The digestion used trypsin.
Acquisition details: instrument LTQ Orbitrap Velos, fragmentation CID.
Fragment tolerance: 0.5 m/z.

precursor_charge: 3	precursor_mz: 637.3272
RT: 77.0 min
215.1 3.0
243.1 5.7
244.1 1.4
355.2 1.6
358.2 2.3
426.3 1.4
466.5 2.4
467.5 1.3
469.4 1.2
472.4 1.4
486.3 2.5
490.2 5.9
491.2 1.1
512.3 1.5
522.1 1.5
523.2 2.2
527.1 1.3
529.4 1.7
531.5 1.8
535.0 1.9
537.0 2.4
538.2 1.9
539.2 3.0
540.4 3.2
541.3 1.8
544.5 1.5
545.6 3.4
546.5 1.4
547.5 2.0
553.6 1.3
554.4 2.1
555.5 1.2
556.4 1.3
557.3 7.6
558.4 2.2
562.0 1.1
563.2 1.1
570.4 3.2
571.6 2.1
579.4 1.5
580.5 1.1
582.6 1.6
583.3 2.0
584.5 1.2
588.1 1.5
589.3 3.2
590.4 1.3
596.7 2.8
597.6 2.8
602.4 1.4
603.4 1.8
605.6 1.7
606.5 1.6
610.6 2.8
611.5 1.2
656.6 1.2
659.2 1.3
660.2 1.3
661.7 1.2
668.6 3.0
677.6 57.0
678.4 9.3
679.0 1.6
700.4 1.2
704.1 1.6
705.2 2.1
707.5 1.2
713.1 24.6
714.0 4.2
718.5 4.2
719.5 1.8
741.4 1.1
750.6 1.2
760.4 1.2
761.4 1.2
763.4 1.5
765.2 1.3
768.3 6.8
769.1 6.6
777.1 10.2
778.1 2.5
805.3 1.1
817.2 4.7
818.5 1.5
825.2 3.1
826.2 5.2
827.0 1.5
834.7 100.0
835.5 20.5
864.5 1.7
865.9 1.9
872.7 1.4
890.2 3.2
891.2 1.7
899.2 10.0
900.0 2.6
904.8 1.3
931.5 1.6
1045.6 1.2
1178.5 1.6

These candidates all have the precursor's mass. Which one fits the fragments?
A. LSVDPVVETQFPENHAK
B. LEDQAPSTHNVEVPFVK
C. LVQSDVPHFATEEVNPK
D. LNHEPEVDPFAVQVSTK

B: LEDQAPSTHNVEVPFVK. Matched b and y fragment ions: 5 for A, 20 for B, 7 for C and 8 for D.

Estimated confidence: 0.99
Peak identities: 589.3 [y5] | 718.5 [y6] | 466.5 [y8++] | 677.6 [y12++] | 713.1 [y13++] | 777.1 [y14++] | 834.7 [y15++] | 899.2 [y16++] | 243.1 [b2] | 358.2 [b3] | 486.3 [b4] | 557.3 [b5] | 596.7 [b11++] | 539.2 [b5-H2O] | 215.1 [a2] | 558.4 [b5 M+1] | 590.4 [y5 M+1] | 719.5 [y6 M+1]